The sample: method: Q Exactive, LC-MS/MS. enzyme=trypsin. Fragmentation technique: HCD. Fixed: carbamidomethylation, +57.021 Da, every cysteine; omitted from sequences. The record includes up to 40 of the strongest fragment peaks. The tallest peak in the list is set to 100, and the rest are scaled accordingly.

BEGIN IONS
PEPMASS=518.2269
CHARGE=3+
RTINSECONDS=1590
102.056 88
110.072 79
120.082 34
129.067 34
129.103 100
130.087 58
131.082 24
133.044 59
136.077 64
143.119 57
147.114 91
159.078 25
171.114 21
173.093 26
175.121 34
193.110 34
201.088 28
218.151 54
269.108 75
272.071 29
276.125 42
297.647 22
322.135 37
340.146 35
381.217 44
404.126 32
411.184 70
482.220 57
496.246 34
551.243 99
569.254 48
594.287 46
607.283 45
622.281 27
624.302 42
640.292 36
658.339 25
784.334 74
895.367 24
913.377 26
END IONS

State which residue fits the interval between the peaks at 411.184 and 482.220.
It works out to 71.036, which fits alanine (A) (residue mass 71.037).

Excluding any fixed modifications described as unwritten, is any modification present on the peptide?
Yes, list deamidation on N11.

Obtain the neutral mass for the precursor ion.
1551.659 Da, found by subtracting 1.00728 from the m/z and multiplying the difference by 3.

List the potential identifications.
HMAAASAECQN[+0.9840]YAK
ID confidence: strong, 95%

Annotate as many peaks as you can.
y1 +K: 147.114
y2 +A: 218.151
y3 +Y: 381.217
y4 +N[+0.9840]: 496.246
y5 +Q: 624.302
y6 +C: 784.334
y7 +E: 913.377
b2 +HM: 269.108
b3 +A: 340.146
b4 +A: 411.184
b5 +A: 482.220
b6 +S: 569.254
b7 +A: 640.292
y1-H2O: 129.103
y1-NH3: 130.087
y5-NH3: 607.283
y7-H2O: 895.367
b3-H2O: 322.135
b6-H2O: 551.243
b6-H2O(2+): 276.125
b7-H2O: 622.281
int AS-CO: 131.082
int AS: 159.078
int AE-CO: 173.093
int AE: 201.088
int CQN[+0.9840]: 404.126
immonium E: 102.056
immonium H: 110.072
immonium C(cam): 133.044
immonium Y: 136.077

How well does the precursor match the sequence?
By calculation the m/z is 518.2221, which means an error of +9.2 ppm.